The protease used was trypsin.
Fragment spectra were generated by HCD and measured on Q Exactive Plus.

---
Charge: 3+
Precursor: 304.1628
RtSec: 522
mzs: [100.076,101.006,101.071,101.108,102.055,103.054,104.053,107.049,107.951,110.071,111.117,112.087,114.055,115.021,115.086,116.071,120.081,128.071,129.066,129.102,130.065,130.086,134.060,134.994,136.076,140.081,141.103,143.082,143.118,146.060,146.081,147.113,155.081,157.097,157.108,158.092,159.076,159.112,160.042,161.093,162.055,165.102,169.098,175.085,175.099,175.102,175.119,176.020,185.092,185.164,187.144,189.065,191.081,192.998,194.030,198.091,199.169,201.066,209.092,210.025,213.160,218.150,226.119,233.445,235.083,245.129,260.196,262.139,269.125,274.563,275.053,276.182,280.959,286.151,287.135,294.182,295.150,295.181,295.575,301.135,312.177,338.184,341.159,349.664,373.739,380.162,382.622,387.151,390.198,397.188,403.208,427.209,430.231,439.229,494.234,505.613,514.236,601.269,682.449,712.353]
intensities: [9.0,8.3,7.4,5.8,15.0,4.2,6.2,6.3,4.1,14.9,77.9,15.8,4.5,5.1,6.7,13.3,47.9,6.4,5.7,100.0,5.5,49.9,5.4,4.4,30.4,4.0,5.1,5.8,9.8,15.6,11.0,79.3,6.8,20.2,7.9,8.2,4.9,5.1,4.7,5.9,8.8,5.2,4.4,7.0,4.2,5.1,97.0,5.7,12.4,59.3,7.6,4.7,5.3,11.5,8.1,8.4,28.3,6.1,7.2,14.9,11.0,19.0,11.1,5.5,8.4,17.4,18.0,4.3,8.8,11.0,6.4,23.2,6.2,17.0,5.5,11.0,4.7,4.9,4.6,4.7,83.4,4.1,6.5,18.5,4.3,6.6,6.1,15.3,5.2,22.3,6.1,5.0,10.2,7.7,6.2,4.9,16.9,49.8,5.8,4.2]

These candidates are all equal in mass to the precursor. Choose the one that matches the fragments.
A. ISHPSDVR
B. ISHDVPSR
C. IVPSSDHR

C

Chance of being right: 0.99
Fragment assignments: 110.071 -> H immonium, 112.087 -> R-NH3 immonium, 157.108 -> y1-H2O, 158.092 -> y1-NH3, 175.119 -> y1, 185.164 -> a2, 213.160 -> b2, 233.445 -> y6^3+, 295.150 -> y2-NH3, 301.135 -> y5^2+, 312.177 -> y2, 349.664 -> y6^2+, 387.151 -> int(PSSD), 427.209 -> y3, 514.236 -> y4, 601.269 -> y5